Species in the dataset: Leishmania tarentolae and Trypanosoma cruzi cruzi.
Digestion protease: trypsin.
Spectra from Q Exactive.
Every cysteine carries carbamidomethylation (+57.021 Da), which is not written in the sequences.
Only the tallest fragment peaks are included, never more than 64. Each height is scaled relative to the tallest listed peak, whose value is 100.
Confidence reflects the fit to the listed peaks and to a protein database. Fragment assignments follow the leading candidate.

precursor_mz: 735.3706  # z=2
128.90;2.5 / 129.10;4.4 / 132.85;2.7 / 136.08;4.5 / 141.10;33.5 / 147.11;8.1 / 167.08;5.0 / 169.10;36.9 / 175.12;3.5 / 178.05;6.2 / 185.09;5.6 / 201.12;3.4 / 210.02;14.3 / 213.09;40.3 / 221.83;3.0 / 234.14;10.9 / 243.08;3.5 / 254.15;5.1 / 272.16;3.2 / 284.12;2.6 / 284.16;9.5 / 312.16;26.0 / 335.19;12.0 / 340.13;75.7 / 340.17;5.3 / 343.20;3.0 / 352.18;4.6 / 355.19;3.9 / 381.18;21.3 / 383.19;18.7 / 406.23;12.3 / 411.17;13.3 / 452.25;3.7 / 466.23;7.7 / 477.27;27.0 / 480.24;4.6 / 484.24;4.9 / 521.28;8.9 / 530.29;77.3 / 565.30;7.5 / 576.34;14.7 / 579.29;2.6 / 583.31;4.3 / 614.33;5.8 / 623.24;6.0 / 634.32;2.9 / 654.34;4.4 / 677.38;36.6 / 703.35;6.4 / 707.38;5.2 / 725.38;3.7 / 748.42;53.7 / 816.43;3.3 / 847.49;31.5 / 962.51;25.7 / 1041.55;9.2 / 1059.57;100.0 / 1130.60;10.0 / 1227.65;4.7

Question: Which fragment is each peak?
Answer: 147.11 y1; 234.14 y2; 335.19 y3; 406.23 y4; 477.27 y5; 576.34 y6; 677.38 y7; 748.42 y8; 847.49 y9; 962.51 y10; 1059.57 y11; 530.29 y11++; 1130.60 y12; 1227.65 y13; 614.33 y13++; 243.08 b2; 340.13 b3; 411.17 b4; 623.24 b6; 129.10 y1-H2O; 1041.55 y11-H2O; 521.28 y11-H2O++; 141.10 int. PA-CO; 169.10 int. PA; 185.09 int. PD-CO; 201.12 int. TV; 213.09 int. PD; 254.15 int. VAT-H2O; 272.16 int. VAT; 284.12 int. APD; 312.16 int. PDV; 343.20 int. ATVA; 381.18 int. PAPD; 383.19 int. APDV; 480.24 int. PAPDV; 484.24 int. PDVAT; 583.31 int. PDVATV

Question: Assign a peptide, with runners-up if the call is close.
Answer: [Gln->pyro-Glu]-QMPAPDVATVAATSK (99%)